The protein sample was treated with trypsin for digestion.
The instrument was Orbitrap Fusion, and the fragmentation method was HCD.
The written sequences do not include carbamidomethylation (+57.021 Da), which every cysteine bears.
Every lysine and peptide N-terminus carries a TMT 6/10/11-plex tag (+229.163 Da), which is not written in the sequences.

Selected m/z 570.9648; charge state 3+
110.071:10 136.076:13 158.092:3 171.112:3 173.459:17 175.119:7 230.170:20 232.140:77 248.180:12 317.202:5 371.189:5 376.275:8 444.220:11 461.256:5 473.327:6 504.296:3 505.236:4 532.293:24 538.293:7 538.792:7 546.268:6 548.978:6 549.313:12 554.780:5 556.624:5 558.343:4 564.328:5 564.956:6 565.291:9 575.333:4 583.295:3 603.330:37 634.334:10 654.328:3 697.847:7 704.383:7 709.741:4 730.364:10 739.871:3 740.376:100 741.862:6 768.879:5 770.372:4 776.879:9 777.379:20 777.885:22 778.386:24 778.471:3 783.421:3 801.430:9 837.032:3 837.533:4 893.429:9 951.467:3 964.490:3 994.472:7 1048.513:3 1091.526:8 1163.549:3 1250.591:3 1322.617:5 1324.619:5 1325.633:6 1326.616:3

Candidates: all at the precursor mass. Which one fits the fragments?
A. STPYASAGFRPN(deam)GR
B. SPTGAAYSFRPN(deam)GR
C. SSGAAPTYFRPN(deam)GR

Option C: SSGAAPTYFRPN(deam)GR. For the b and y ions, the match counts are 9 for A, 9 for B and 15 for C.

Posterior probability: 99%
Fragment matches: 175.119: y1, 232.140: y2, 444.220: y4, 554.780: y9++, 654.328: y12++, 697.847: y13++, 317.202: b1, 461.256: b3, 532.293: b4, 603.330: b5, 801.430: b7, 964.490: b8, 634.334: b10++, 740.376: b12++, 768.879: b13++, 158.092: y1-NH3, 583.295: y5-NH3, 730.364: y6-NH3, 893.429: y7-NH3, 994.472: y8-NH3, 1091.526: y9-NH3, 546.268: y9-NH3++, 783.421: b7-H2O, 504.296: a4, 575.333: a5, 564.956: parent-H2O+++, 565.291: parent-NH3+++, 136.076: immonium Y, 230.170: intact tag